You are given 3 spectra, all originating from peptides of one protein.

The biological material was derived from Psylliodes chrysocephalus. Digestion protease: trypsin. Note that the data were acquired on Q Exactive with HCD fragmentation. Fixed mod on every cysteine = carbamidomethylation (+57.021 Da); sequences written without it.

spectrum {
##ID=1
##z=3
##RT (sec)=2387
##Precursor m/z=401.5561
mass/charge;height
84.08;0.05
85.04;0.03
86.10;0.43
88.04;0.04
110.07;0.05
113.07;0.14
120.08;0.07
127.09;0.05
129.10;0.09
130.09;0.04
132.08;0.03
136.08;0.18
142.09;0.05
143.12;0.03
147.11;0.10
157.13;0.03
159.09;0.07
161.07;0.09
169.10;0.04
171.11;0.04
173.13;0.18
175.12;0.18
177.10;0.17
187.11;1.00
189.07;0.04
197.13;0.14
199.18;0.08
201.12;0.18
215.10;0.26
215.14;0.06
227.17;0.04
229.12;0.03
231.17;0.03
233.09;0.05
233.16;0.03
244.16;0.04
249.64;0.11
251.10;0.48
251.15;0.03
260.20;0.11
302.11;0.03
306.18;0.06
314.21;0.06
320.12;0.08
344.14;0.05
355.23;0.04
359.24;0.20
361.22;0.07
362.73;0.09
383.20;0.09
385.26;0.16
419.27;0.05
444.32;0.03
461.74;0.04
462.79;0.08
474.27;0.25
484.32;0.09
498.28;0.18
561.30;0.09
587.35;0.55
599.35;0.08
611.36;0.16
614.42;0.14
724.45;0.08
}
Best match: DYSLLIHSVR
Confidence in the match: very strong, 99%
Close rivals: none found
Fragment assignments:
imm. L/I	86.10
a1	88.04
imm. H	110.07
imm. Y	136.08
y1	175.12
y4^2	249.64
a2	251.10
y5^2	306.18
int SLL	314.21
y3	361.22
y6^2	362.73
y7^2	419.27
y8^2	462.79
y4	498.28
y5	611.36
y6	724.45

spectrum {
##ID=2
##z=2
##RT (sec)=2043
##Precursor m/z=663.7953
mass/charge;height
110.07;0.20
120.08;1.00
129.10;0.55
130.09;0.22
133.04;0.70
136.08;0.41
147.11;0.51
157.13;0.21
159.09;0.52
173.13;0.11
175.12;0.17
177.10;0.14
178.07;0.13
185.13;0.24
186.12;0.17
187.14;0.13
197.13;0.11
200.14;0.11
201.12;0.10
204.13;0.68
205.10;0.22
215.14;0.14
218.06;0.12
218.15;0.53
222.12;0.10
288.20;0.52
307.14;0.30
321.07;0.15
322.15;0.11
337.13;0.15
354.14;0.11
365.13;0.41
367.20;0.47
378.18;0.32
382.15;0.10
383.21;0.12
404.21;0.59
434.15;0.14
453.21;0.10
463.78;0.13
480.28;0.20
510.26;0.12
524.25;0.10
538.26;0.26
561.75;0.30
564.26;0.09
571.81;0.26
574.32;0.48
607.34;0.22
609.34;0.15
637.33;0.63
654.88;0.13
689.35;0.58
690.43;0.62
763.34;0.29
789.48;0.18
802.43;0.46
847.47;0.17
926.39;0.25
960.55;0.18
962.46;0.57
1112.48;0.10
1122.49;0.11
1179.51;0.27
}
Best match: FGCCLDGIGEAK
Confidence in the match: very strong, 99%
Close rivals: none found
Fragment assignments:
imm. F	120.08
y1-H2O	129.10
y1-NH3	130.09
imm. C(cam)	133.04
y1	147.11
a2	177.10
y2-H2O	200.14
y2-NH3	201.12
b2	205.10
y2	218.15
a3	337.13
b3	365.13
y4	404.21
int CCL	434.15
y10^2	561.75
y6	574.32
y7	689.35
y8	802.43
y9	962.46
y10	1122.49
y11	1179.51

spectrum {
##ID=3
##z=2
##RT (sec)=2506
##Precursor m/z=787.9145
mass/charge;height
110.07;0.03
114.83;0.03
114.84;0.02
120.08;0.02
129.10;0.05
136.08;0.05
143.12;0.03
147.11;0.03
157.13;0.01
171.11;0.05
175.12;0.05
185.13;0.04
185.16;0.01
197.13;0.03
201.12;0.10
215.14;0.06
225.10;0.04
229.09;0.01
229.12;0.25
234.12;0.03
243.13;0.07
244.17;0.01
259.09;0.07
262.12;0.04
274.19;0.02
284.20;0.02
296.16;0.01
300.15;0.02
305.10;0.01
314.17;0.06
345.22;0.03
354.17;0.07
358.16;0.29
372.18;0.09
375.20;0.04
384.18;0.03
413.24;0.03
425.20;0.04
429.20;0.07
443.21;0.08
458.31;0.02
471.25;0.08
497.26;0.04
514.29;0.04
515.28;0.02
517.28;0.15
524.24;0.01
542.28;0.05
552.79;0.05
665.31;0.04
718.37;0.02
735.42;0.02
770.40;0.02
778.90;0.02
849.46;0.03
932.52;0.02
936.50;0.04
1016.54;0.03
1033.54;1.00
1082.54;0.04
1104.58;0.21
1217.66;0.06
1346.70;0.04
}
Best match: VEELAPSNNYLAVR
Confidence in the match: very strong, 99%
Close rivals: none found
Fragment assignments:
imm. Y	136.08
int AV-CO	143.12
int LA-CO	157.13
int AV	171.11
y1	175.12
int LA	185.13
a2	201.12
int EL-CO	215.14
int NN	229.09
b2	229.12
int EL	243.13
int EE	259.09
y2	274.19
int LAV	284.20
int ELA-H2O	296.16
int ELA	314.17
y3	345.22
int EEL-H2O	354.17
b3	358.16
int EEL	372.18
y4	458.31
b4	471.25
a5	514.29
y9^2	517.28
b5	542.28
y10^2	552.79
y6	735.42
y7	849.46
y8	936.50
y9	1033.54
y10	1104.58
y11	1217.66
y12	1346.70

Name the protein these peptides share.
Papilin (PSYICH_LOCUS11658, A0A9P0D704).